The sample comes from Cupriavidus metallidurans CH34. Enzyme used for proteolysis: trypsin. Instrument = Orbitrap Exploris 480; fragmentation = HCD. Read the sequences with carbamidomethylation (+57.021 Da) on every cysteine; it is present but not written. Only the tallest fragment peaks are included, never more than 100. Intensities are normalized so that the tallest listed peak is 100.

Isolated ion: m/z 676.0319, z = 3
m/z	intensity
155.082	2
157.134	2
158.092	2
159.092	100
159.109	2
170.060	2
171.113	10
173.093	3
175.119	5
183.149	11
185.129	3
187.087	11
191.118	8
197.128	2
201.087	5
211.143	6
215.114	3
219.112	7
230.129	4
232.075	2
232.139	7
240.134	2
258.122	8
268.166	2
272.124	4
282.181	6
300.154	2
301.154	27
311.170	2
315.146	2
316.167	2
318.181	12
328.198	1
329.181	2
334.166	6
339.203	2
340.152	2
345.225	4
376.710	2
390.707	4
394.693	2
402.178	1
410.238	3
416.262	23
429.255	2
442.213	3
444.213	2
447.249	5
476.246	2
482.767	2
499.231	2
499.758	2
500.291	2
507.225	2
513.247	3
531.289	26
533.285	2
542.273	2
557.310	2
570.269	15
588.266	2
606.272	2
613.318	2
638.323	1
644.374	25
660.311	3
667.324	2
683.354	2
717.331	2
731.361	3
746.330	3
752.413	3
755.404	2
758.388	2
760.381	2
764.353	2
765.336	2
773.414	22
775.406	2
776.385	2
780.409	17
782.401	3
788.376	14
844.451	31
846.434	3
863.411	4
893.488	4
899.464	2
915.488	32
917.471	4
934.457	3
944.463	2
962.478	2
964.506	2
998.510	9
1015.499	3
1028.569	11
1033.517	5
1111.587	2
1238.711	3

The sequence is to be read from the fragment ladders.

Precursor: m/z 676.0319; charge: 3+; neutral mass: 2025.074 Da.

y series, C-terminal end first, starting from the mass of water plus a proton (19.018):
y1 175.119: +156.101 = R
y2 232.139: +57.020 = G
y3 345.225: +113.086 = L/I
y4 416.262: +71.037 = A
y5 531.289: +115.027 = D
y6 644.374: +113.085 = L/I
y7 773.414: +129.040 = E
y8 844.451: +71.037 = A
y9 915.488: +71.037 = A
y10 1028.569: +113.081 = L/I
y12 1238.711: +210.142 = a mass that would fit L/I + P
Beyond the last y ion, up to the whole peptide (MH+): 787.37 = a gap of unknown composition

b fragments, read from the N-terminus, starting with one proton (1.007):
b2 219.112: +218.105 = a mass that would fit A + F
b3 316.167: +97.055 = P
b4 429.255: +113.088 = L/I
b5 500.291: +71.036 = A
b6 660.311: +160.020 = C(+57.02)
b7 731.361: +71.050 = A
b8 788.376: +57.015 = G
b10 998.510: +210.134 = a mass that would fit L/I + P
b11 1111.587: +113.077 = L/I

These steps get as far as (218.105 Da)PLACAG(210.134 Da)LAAELDALGR, leaving the gaps open. L is written for L/I.

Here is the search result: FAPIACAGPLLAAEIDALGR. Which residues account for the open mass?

218.105: FA, 218.106 by calculation
210.134: PL, 210.137 by calculation
Calculated mass 2025.072 Da; observed 2025.074 Da.

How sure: confident
Identified fragments: 175.119 = y1 | 232.139 = y2 | 345.225 = y3 | 416.262 = y4 | 531.289 = y5 | 644.374 = y6 | 773.414 = y7 | 844.451 = y8 | 915.488 = y9 | 1028.569 = y10 | 1238.711 = y12 | 219.112 = b2 | 316.167 = b3 | 429.255 = b4 | 500.291 = b5 | 660.311 = b6 | 731.361 = b7 | 788.376 = b8 | 998.510 = b10 | 1111.587 = b11 | 158.092 = y1-NH3 | 215.114 = y2-NH3 | 328.198 = y3-NH3 | 755.404 = y7-H2O | 191.118 = a2 | 760.381 = a8 | 268.166 = int. GPL | 272.124 = int. AAE | 282.181 = int. API | 300.154 = int. IDA | 339.203 = int. AGPL | 442.213 = int. PIAC | 513.247 = int. PIACA | 570.269 = int. PIACAG